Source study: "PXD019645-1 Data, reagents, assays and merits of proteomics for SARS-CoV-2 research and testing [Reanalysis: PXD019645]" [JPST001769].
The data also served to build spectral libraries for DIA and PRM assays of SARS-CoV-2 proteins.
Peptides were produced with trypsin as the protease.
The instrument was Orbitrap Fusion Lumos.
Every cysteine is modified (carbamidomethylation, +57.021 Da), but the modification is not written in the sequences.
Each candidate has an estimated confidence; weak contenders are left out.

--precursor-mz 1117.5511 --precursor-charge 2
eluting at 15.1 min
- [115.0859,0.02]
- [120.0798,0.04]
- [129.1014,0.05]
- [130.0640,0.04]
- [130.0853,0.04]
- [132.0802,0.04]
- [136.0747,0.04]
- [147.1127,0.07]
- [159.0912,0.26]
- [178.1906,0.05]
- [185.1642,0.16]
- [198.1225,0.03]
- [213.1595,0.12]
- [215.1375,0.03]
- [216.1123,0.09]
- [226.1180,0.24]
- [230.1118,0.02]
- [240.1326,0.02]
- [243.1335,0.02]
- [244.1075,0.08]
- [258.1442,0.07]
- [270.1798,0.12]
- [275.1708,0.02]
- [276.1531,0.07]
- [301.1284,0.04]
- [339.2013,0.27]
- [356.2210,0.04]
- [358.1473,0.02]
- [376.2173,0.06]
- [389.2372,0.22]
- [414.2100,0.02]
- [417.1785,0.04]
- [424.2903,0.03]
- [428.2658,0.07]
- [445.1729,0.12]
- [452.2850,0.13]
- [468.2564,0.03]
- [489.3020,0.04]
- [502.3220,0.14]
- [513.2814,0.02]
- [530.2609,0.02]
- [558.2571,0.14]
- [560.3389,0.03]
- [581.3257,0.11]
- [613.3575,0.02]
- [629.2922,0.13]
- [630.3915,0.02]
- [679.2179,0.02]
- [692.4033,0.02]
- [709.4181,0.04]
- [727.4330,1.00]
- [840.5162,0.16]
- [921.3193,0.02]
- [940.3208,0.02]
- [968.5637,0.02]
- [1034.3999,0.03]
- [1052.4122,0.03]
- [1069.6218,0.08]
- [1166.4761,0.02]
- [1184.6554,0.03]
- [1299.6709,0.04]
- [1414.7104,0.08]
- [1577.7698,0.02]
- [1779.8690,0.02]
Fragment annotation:
ion	m/z
y1 +K	147.1127
y2 +E	276.1531
y3 +L	389.2372
y4 +I	502.3220
y5 +Q	630.3915
y6 +P	727.4330
y7 +L	840.5162
y8 +Q	968.5637
y9 +T	1069.6218
y10 +D	1184.6554
y11 +D	1299.6709
y12 +D	1414.7104
y13 +Y	1577.7698
b2 +VL	213.1595
b3 +G	270.1798
b5 +WG	513.2814
y1-H2O	129.1014
y1-NH3	130.0853
y2-H2O	258.1442
y5-NH3	613.3575
y6-H2O	709.4181
a2	185.1642
internal PQ-CO	198.1225
internal LE-CO	215.1375
internal GW-CO	216.1123
internal PQ	226.1180
internal TQ	230.1118
internal LE	243.1335
internal GW	244.1075
internal GWG	301.1284
internal QLP	339.2013
internal GWGG	358.1473
internal LGWG	414.2100
internal LPQI	452.2850
internal PQILE	581.3257
Imm-Y	136.0747
Imm-W	159.0912
Top candidate: VLGWGGSYDDDTQLPQILEK
Estimated confidence: confident, 99%
Theoretical neutral mass: 2233.0903 Da; Error: -1.2 ppm; Explained intensity: 77%; Cleavages seen: 16 of 19; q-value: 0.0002; Order not fixed by the main ion series: V1-L2, W4-G5, G6-S7